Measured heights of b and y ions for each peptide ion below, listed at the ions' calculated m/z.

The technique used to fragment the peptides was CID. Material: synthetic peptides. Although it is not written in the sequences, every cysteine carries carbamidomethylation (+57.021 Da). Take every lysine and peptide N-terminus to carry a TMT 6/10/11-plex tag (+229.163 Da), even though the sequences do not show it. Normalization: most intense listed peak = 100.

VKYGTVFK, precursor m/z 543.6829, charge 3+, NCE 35
329.239; I=29 (b(1))
343.752; I=35 (b(2)²⁺)
376.276; I=35 (y(1))
425.284; I=41 (b(3)²⁺)
453.794; I=59 (b(4)²⁺)
504.318; I=71 (b(5)²⁺)
523.344; I=88 (y(2))
553.852; I=41 (b(6)²⁺)
622.413; I=35 (y(3))
627.387; I=41 (b(7)²⁺)
650.905; I=100 (y(7)²⁺)
723.460; I=24 (y(4))
780.482; I=29 (y(5))
943.545; I=18 (y(6))

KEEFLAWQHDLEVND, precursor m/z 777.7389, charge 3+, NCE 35
248.088; I=5 (y(2))
358.739; I=5 (b(2)²⁺)
423.260; I=11 (b(3)²⁺)
496.794; I=11 (b(4)²⁺)
553.337; I=26 (b(5)²⁺)
588.855; I=37 (b(6)²⁺)
589.283; I=26 (y(5))
681.895; I=21 (b(7)²⁺)
745.924; I=100 (b(8)²⁺)
814.453; I=37 (b(9)²⁺)
841.369; I=11 (y(7))
871.967; I=79 (b(10)²⁺)
872.894; I=21 (y(14)²⁺)
928.509; I=47 (b(11)²⁺)
993.030; I=90 (b(12)²⁺)
1042.564; I=58 (b(13)²⁺)

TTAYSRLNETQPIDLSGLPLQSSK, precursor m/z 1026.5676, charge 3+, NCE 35
331.218; I=1 (b(1))
339.703; I=1 (y(4)²⁺)
376.276; I=4 (y(1))
432.266; I=1 (b(2))
444.771; I=6 (y(6)²⁺)
455.253; I=1 (b(6)²⁺)
463.308; I=5 (y(2))
501.313; I=1 (y(7)²⁺)
503.303; I=2 (b(3))
550.340; I=12 (y(3))
568.817; I=2 (b(8)²⁺)
633.338; I=6 (b(9)²⁺)
666.366; I=3 (b(4))
678.398; I=7 (y(4))
683.862; I=3 (b(10)²⁺)
747.891; I=28 (b(11)²⁺)
753.398; I=1 (b(5))
791.482; I=5 (y(5))
792.464; I=3 (y(13)²⁺)
796.418; I=5 (b(12)²⁺)
852.960; I=11 (b(13)²⁺)
888.535; I=100 (y(6))
909.499; I=5 (b(6))
910.473; I=87 (b(14)²⁺)
967.015; I=13 (b(15)²⁺)
971.538; I=2 (y(16)²⁺)
1001.619; I=13 (y(7))
1010.531; I=12 (b(16)²⁺)
1039.042; I=21 (b(17)²⁺)
1058.641; I=14 (y(8))
1095.584; I=47 (b(18)²⁺)
1136.626; I=2 (b(8))
1144.110; I=5 (b(19)²⁺)
1145.673; I=16 (y(9))
1163.152; I=1 (y(19)²⁺)
1200.652; I=7 (b(20)²⁺)
1206.668; I=4 (y(20)²⁺)
1258.757; I=44 (y(10))
1264.682; I=10 (b(21)²⁺)
1265.669; I=5 (b(9))
1288.200; I=4 (y(21)²⁺)
1308.198; I=2 (b(22)²⁺)
1323.719; I=4 (y(22)²⁺)
1351.714; I=4 (b(23)²⁺)
1366.716; I=4 (b(10))
1373.784; I=12 (y(11))
1486.868; I=1 (y(12))
1494.775; I=18 (b(11))
1583.921; I=10 (y(13))
1704.912; I=3 (b(13))
1813.027; I=2 (y(15))
1819.939; I=3 (b(14))
1933.023; I=2 (b(15))

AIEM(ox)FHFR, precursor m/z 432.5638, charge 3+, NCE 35
175.119; I=11 (y(1))
230.127; I=44 (y(3)²⁺)
303.661; I=22 (y(4)²⁺)
322.187; I=78 (y(2))
377.179; I=33 (y(5)²⁺)
414.291; I=67 (b(2))
459.246; I=100 (y(3))
487.752; I=33 (b(6)²⁺)
543.334; I=89 (b(3))
606.315; I=67 (y(4))
690.369; I=33 (b(4))
837.438; I=11 (b(5))

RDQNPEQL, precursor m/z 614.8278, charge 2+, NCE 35
260.160; I=4 (y(2))
372.204; I=8 (b(4)²⁺)
386.271; I=3 (b(1))
420.730; I=7 (b(5)²⁺)
485.251; I=69 (b(6)²⁺)
486.256; I=25 (y(4))
501.298; I=23 (b(2))
549.281; I=100 (b(7)²⁺)
600.299; I=3 (y(5))
629.357; I=5 (b(3))
728.357; I=7 (y(6))
743.400; I=22 (b(4))
969.495; I=13 (b(6))

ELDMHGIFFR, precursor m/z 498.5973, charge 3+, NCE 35
175.119; I=1 (y(1))
322.187; I=1 (y(2))
359.213; I=2 (b(1))
428.215; I=16 (b(5)²⁺)
454.234; I=78 (y(7)²⁺)
456.726; I=16 (b(6)²⁺)
469.256; I=12 (y(3))
472.297; I=1 (b(2))
513.268; I=3 (b(7)²⁺)
582.340; I=9 (y(4))
587.324; I=100 (b(3))
639.361; I=55 (y(5))
660.336; I=1 (b(9)²⁺)
718.364; I=25 (b(4))
776.420; I=4 (y(6))

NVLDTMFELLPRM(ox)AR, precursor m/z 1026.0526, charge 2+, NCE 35
671.393; I=100 (b(4))
690.860; I=12 (y(11)²⁺)
1179.592; I=25 (b(8))
1380.713; I=50 (y(11))
1405.760; I=12 (b(10))